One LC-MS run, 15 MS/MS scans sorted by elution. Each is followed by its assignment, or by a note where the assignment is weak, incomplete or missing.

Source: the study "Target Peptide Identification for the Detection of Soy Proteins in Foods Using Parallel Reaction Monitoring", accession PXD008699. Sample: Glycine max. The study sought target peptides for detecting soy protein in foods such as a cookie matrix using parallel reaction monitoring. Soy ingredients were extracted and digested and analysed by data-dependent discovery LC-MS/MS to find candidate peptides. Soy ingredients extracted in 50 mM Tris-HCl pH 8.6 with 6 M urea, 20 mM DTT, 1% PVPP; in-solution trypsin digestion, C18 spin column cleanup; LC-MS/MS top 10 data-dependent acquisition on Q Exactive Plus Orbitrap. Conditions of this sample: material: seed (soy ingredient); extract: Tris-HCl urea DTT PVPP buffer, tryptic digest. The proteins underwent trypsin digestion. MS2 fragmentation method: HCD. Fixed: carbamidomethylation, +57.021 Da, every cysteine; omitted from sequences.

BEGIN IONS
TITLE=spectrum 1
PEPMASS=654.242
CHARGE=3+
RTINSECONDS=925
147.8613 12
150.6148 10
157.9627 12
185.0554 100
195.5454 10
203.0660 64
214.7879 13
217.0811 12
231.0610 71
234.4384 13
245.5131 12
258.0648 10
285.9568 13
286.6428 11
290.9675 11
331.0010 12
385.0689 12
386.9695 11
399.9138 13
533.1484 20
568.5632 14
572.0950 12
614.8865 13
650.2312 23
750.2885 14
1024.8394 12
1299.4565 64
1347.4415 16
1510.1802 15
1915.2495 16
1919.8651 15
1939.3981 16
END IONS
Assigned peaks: b2 at 231.0610, y10 at 1299.4565, a2 at 203.0660, y10(2+) at 650.2312, PCCD internal at 533.1484, y6-NH3 at 750.2885
Likeliest peptide: DDESSKPCCDQCACTK
How sure: 60%
Runners-up: nothing close
Measured neutral mass: 1959.704 Da

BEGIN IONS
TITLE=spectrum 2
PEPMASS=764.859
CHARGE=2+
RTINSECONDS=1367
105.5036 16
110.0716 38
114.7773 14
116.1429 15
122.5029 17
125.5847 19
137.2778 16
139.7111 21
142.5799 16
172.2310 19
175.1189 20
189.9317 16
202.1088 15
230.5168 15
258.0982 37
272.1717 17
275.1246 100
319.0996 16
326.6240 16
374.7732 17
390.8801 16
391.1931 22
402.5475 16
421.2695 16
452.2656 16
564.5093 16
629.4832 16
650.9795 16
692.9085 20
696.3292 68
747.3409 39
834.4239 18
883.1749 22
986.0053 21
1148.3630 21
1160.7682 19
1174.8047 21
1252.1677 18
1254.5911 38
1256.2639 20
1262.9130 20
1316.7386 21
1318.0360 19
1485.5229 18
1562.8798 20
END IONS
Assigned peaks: b2 at 275.1246, y13(2+) at 696.3292, y12 at 1254.5911, imm H at 110.0716, y3 at 391.1931, y1 at 175.1189
Likeliest peptide: HHGTTGVYGIDTDR
How sure: 90%
Runners-up: nothing close
Intensity explained: 28% | Measured neutral mass: 1527.703 Da

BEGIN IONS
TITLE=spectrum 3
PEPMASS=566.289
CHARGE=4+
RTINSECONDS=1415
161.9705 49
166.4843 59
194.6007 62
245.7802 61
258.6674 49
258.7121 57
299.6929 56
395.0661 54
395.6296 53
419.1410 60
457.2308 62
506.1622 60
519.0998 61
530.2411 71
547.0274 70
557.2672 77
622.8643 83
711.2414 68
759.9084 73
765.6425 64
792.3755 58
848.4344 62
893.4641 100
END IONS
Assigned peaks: no ion series assigned
Likeliest peptide: not identified
Measured neutral mass: 2261.127 Da

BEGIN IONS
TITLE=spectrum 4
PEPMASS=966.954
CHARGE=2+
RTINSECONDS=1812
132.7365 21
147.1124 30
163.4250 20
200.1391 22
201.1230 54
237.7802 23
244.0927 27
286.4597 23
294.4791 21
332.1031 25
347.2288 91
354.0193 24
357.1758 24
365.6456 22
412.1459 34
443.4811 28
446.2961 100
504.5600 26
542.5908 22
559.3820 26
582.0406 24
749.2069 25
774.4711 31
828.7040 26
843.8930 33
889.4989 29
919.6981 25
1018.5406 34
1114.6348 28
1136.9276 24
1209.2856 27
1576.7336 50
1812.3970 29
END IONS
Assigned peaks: no ion series assigned
Likeliest peptide: unknown
Measured neutral mass: 1931.893 Da

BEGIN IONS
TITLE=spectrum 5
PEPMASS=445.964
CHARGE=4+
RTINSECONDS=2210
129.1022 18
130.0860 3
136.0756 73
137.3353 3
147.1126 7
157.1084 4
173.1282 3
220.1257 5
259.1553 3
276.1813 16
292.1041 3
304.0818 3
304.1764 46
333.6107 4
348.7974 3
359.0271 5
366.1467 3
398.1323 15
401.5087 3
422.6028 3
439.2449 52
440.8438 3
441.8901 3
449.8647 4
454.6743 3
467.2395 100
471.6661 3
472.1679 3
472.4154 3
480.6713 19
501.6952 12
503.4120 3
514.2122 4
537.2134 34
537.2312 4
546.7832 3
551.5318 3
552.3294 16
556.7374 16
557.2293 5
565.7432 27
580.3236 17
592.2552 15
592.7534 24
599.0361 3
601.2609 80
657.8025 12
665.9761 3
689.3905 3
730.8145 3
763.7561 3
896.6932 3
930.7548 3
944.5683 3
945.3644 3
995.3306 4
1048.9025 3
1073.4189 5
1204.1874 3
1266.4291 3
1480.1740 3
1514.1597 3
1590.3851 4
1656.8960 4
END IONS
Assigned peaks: no ion series assigned
Likeliest peptide: not identified
Measured neutral mass: 1779.827 Da

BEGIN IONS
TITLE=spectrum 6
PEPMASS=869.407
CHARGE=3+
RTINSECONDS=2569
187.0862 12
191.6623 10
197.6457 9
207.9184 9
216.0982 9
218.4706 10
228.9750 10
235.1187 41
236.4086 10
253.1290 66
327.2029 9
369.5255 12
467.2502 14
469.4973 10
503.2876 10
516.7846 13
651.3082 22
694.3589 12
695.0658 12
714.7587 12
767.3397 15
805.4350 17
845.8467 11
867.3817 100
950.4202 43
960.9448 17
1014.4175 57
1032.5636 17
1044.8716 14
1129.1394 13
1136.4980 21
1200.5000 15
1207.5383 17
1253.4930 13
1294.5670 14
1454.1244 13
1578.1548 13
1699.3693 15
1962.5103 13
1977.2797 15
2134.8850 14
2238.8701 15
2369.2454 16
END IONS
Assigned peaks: no ion series assigned
Likeliest peptide: no confident match
Measured neutral mass: 2605.199 Da
A peptide near this m/z would explain some peaks: FPQPHVVQVSQSAWM[Oxidation]TDEEFAR [z=3] - y5 at 651.3082, b7 at 805.4350, y7 at 867.3817, y8 at 1014.4175, b9 at 1032.5636, y9 at 1200.5000

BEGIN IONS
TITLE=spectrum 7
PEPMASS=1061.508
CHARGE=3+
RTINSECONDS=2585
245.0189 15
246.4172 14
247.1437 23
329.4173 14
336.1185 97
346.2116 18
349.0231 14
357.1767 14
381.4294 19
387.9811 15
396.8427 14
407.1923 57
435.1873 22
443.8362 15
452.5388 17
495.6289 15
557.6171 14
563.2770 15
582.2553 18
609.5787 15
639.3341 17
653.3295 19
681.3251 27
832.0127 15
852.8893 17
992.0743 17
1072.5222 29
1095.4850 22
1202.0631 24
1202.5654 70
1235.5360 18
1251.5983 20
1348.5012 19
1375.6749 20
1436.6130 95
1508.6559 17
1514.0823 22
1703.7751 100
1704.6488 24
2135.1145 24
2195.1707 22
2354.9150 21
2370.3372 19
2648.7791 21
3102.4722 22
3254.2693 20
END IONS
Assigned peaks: y16 at 1703.7751, b3 at 336.1185, y13 at 1436.6130, a4 at 407.1923, y20(2+) at 1072.5222, b6 at 681.3251, y23(2+) at 1202.0631, b4 at 435.1873, y10 at 1095.4850, y24(2+) at 1251.5983, a6 at 653.3295, b5 at 582.2553, VFV internal at 346.2116, y5 at 563.2770, GDLA internal at 357.1767
Likeliest peptide: YGDVFVVSGDLAQKPVAPEDAAMMQSAETR
How sure: 90%
Runners-up: nothing close
Intensity explained: 49% | Measured neutral mass: 3181.502 Da

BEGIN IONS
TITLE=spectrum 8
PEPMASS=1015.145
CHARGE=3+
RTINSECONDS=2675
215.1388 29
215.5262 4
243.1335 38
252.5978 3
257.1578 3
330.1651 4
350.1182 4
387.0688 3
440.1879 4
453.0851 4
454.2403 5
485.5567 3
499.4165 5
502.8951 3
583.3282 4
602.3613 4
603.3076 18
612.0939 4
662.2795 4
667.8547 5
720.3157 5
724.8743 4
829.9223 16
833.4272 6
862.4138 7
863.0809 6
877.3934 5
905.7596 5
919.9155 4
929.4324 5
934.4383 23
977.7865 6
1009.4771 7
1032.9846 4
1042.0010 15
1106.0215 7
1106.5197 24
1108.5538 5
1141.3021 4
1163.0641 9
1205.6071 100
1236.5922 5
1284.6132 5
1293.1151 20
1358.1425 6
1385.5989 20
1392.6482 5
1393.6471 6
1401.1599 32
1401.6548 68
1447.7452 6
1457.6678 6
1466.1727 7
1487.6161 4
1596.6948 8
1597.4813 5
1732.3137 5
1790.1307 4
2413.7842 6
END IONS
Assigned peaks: b10 at 1205.6071, y10 at 1106.5197, y8 at 934.4383, b10(2+) at 603.3076, y24(2+) at 1392.6482, y18(2+) at 1032.9846
Likeliest peptide: VCSFDEKLLLHHDDDLATSDSEVEIR
How sure: 50%
Runners-up: nothing close
Measured neutral mass: 3042.413 Da

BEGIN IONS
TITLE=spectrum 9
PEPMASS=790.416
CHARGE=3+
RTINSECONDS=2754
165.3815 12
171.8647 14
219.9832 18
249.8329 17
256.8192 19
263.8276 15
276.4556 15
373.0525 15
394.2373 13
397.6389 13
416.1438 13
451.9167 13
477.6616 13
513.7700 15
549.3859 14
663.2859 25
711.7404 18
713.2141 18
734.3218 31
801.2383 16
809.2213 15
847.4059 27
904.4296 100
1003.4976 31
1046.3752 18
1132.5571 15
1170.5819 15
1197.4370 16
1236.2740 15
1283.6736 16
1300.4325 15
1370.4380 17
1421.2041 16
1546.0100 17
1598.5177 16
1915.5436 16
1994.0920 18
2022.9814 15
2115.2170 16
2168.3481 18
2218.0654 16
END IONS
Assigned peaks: no ion series assigned
Likeliest peptide: no reliable match
Measured neutral mass: 2368.226 Da

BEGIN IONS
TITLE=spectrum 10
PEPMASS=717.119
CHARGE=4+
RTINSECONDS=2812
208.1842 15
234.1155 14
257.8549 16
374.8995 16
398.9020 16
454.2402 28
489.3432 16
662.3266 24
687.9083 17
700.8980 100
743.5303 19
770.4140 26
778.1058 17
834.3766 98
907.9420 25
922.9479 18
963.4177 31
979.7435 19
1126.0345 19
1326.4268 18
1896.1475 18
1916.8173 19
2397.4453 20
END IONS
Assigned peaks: no ion series assigned
Likeliest peptide: none found
Measured neutral mass: 2864.447 Da

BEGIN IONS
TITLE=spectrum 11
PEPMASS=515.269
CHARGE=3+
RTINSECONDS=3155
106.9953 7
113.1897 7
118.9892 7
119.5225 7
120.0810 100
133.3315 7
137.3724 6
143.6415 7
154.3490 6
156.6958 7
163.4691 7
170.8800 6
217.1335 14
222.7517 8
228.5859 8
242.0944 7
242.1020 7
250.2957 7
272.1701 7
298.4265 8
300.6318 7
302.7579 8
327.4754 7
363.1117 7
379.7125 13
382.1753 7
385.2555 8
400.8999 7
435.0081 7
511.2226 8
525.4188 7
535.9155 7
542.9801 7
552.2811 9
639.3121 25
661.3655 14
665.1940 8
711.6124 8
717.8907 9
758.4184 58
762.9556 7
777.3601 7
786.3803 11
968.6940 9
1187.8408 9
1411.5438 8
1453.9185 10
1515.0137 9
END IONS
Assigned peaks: imm F at 120.0810, y6 at 758.4184, b5 at 639.3121, y5 at 661.3655, y6(2+) at 379.7125, b6 at 786.3803, y3 at 385.2555, y2 at 272.1701, SFF internal at 382.1753
Likeliest peptide: KESFFFPFELPR
How sure: 90%
Runners-up: nothing close
Intensity explained: 45% | Measured neutral mass: 1542.785 Da

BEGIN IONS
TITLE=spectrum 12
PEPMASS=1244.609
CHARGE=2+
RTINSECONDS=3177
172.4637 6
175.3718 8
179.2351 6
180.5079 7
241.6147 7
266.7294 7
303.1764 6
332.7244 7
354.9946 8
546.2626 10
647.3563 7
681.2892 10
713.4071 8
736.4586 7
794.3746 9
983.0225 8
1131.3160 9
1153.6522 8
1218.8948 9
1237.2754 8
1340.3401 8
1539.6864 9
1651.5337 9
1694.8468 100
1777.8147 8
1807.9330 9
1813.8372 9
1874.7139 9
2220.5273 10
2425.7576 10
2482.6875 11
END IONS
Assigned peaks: y16 at 1694.8468, y5 at 546.2626, b6 at 681.2892, y17 at 1807.9330, b7 at 794.3746, y2 at 303.1764
Likeliest peptide: TGDLYMIPSGSAFYLVNIGEGQR
How sure: 60%
Runners-up: nothing close
Measured neutral mass: 2487.203 Da

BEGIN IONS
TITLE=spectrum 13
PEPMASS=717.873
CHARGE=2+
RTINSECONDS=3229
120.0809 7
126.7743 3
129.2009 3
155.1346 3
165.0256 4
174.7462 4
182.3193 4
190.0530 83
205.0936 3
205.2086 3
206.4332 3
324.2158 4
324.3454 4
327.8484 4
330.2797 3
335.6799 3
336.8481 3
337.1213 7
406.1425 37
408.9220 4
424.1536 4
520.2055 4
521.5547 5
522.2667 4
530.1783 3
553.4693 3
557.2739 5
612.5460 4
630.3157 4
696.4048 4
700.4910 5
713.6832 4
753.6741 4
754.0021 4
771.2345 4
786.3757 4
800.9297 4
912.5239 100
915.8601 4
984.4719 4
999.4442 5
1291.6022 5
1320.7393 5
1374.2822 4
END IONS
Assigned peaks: y9 at 912.5239, b1 at 190.0530, b3-H2O at 406.1425, imm F at 120.0809, b2 at 337.1213, b3 at 424.1536
Likeliest peptide: [Acetyl]-M[Oxidation]FSVPGVSGILNR
How sure: 90%
Runners-up: nothing close
Intensity explained: 62% | Measured neutral mass: 1433.731 Da

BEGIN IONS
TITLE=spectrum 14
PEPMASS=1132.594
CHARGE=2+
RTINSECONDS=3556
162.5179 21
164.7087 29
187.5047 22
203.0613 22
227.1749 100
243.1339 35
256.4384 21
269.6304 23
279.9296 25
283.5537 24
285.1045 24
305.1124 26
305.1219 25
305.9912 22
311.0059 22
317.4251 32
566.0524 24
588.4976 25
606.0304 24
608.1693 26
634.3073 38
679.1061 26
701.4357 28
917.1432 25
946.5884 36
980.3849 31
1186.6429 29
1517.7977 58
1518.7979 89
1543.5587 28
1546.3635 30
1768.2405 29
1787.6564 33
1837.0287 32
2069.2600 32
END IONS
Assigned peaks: b2 at 227.1749, y14 iso1 at 1518.7979, y14 at 1517.7977, y11 at 1186.6429, y6 at 701.4357
Likeliest peptide: LLIEDYPYAADGLEIWAAIK
How sure: 60%
Runners-up: nothing close
Measured neutral mass: 2263.173 Da

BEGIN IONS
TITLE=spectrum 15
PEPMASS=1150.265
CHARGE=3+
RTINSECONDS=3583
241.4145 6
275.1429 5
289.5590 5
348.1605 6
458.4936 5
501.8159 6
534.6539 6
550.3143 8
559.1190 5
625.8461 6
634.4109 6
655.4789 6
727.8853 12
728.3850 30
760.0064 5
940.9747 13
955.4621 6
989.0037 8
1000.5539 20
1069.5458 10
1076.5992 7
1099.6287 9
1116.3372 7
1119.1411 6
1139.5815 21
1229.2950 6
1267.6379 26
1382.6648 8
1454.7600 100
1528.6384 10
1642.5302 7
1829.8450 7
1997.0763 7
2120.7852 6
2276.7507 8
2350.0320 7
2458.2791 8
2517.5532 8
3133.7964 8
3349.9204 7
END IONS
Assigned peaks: no ion series assigned
Likeliest peptide: unassigned
Measured neutral mass: 3447.773 Da